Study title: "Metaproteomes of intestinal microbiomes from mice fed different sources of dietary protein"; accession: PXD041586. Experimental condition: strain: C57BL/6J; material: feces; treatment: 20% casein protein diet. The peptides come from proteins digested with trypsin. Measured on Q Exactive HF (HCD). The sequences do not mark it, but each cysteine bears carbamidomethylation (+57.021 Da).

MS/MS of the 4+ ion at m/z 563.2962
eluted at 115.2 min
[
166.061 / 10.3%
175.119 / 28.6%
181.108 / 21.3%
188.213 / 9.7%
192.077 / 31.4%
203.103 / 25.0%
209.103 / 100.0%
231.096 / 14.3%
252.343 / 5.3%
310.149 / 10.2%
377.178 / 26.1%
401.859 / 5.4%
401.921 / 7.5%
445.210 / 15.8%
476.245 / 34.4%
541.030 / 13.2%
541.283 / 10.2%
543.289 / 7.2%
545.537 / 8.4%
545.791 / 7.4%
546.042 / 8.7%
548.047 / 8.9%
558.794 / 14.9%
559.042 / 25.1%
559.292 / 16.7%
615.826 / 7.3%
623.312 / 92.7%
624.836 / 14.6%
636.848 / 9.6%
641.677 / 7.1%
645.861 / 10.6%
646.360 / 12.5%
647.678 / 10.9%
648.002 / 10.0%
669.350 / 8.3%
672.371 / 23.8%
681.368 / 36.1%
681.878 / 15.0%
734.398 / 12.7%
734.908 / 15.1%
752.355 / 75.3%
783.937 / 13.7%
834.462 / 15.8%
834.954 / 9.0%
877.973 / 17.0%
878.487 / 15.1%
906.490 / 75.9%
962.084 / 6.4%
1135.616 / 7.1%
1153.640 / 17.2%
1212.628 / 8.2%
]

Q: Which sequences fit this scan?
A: AHTEGSTVVRPLLHEFVSDR
Confidence: secure, 99%

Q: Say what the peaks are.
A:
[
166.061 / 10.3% [?]
175.119 / 28.6% [y1]
181.108 / 21.3% [a2]
188.213 / 9.7% [?]
192.077 / 31.4% [?]
203.103 / 25.0% [int(TE-CO)]
209.103 / 100.0% [b2]
231.096 / 14.3% [int(TE)]
252.343 / 5.3% [?]
310.149 / 10.2% [b3]
377.178 / 26.1% [y3]
401.859 / 5.4% [?]
401.921 / 7.5% [?]
445.210 / 15.8% [y7 2+]
476.245 / 34.4% [y4]
541.030 / 13.2% [?]
541.283 / 10.2% [?]
543.289 / 7.2% [b15 3+]
545.537 / 8.4% [y19 4+]
545.791 / 7.4% [y19 4+ iso1]
546.042 / 8.7% [y19 4+ iso2]
548.047 / 8.9% [?]
558.794 / 14.9% [parent-H2O 4+]
559.042 / 25.1% [parent-NH3 4+]
559.292 / 16.7% [b11-H2O 2+]
615.826 / 7.3% [b12-H2O 2+]
623.312 / 92.7% [y5]
624.836 / 14.6% [b12 2+]
636.848 / 9.6% [?]
641.677 / 7.1% [?]
645.861 / 10.6% [?]
646.360 / 12.5% [?]
647.678 / 10.9% [y17 3+]
648.002 / 10.0% [?]
669.350 / 8.3% [?]
672.371 / 23.8% [b13-H2O 2+]
681.368 / 36.1% [b13 2+]
681.878 / 15.0% [?]
734.398 / 12.7% [y12 2+]
734.908 / 15.1% [?]
752.355 / 75.3% [y6]
783.937 / 13.7% [y13 2+]
834.462 / 15.8% [y14 2+]
834.954 / 9.0% [?]
877.973 / 17.0% [y15 2+]
878.487 / 15.1% [?]
906.490 / 75.9% [y16 2+]
962.084 / 6.4% [?]
1135.616 / 7.1% [?]
1153.640 / 17.2% [?]
1212.628 / 8.2% [y10]
]